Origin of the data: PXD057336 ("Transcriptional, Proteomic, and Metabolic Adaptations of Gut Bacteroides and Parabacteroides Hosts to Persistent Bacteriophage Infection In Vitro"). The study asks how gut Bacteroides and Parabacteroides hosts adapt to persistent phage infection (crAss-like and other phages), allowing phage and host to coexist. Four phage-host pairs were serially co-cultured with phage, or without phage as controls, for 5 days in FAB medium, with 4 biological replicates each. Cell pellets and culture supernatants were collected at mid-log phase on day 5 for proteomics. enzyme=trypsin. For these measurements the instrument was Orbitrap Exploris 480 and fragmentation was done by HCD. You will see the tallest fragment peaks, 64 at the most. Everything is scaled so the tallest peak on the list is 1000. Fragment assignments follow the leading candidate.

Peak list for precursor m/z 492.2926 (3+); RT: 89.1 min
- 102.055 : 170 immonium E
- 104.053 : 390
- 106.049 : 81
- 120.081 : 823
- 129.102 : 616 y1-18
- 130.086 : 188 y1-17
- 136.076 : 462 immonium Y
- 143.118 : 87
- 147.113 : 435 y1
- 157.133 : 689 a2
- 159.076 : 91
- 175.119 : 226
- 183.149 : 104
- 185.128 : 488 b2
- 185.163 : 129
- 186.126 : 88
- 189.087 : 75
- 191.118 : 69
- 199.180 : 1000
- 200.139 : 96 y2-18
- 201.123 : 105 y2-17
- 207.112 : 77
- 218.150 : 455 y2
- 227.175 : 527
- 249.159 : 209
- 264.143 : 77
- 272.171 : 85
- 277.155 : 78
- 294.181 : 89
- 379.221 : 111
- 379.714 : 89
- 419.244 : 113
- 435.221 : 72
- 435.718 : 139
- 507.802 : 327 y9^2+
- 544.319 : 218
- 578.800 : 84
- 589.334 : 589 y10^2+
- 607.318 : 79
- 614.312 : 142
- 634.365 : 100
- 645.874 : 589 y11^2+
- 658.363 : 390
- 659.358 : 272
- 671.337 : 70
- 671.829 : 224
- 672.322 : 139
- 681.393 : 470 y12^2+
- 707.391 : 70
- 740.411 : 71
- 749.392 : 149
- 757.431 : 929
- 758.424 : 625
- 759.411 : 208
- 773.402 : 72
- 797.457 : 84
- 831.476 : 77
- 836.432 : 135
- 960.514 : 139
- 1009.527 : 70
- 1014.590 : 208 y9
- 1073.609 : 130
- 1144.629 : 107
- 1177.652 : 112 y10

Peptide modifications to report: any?
No modification to report.

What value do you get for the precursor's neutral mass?
A neutral mass of 1473.856 Da follows from (m/z − 1.00728) × 3.

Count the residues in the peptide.
Number of residues: 13.

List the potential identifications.
LALYGIDRLIEAK (0.99)

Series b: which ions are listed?
b2.

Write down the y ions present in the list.
y1, y2, y9, y10, y11 and y12.